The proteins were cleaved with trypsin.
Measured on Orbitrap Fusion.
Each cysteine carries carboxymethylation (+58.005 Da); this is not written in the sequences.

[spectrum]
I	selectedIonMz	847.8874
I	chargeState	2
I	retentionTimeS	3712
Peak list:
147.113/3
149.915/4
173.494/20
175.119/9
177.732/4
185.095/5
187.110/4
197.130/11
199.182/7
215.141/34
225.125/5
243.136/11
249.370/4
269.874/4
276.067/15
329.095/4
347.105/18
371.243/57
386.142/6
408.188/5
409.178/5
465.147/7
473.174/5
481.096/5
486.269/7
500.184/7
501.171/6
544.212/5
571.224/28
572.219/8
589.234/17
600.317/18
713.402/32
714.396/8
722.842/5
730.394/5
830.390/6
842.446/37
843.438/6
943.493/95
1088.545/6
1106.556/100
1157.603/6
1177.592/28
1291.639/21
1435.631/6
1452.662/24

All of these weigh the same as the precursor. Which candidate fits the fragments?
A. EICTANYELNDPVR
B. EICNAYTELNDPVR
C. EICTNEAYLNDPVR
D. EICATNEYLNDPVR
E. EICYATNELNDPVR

Answer: B
Totals of matched b and y ions: 9 for A, 13 for B, 8 for C, 8 for D and 9 for E.

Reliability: firm
Ion assignments: 1106.556 y(9) | 943.493 y(8) | 371.243 y(3) | 842.446 y(7) | 215.141 a(2) | 713.402 y(6) | 1177.592 y(10) | 571.224 b(5)-H2O | 1452.662 y(12) | 1291.639 y(11) | 347.105 internal CNA | 600.317 y(5) | 589.234 b(5) | 276.067 internal CN | 243.136 b(2) | 197.130 internal PV | 175.119 y(1) | 486.269 y(4) | 500.184 b(4)-H2O | 386.142 b(3)-H2O | 1088.545 y(9)-H2O | 1435.631 y(12)-NH3 | 501.171 b(4)-NH3 | 225.125 b(2)-H2O